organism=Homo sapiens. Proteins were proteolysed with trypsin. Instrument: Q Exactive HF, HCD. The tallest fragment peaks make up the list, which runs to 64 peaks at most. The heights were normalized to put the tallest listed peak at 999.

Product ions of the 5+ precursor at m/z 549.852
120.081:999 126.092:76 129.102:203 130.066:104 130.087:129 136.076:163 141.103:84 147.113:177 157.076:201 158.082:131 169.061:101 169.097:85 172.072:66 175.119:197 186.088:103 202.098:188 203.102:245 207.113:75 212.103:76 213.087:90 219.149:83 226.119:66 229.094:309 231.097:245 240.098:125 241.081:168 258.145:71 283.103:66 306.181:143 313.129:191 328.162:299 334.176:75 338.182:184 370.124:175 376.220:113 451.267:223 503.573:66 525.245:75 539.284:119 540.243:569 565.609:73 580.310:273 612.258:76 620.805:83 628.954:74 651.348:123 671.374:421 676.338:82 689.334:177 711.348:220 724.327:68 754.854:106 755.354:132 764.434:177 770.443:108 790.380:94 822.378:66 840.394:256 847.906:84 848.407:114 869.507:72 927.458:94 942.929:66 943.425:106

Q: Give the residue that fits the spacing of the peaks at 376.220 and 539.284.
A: Gap: 163.064 | Match: tyrosine (Y) | Residue mass: 163.063

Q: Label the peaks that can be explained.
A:
- imm F, 120.081
- y1-H2O, 129.102
- y1-NH3, 130.087
- imm Y, 136.076
- y1, 147.113
- y5 3+, 226.119
- y2-NH3, 258.145
- int. VFS, 334.176
- y3, 376.220
- y12 3+, 503.573
- y4, 539.284
- y14 3+, 565.609
- y10 2+, 620.805
- y16 3+, 628.954
- y5, 676.338
- y11 2+, 689.334
- y12 2+, 754.854
- y12 2+ isotope, 755.354
- y6, 790.380
- y14 2+, 847.906
- y14 2+ isotope, 848.407
- y16 2+, 942.929
- y16 2+ isotope, 943.425

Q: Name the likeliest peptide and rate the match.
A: WQEGNVFSCSVMHEALHNHYTQK - 99%

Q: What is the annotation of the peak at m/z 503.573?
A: m/z 503.573 is assigned as y12 3+, that is, the last 12 residues (MHEALHNHYTQK), charge 3+.

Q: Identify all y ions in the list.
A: y1, y3, y4, y5, y6, y10, y11, y12, y14 and y16.

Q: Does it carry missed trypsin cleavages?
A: None were missed.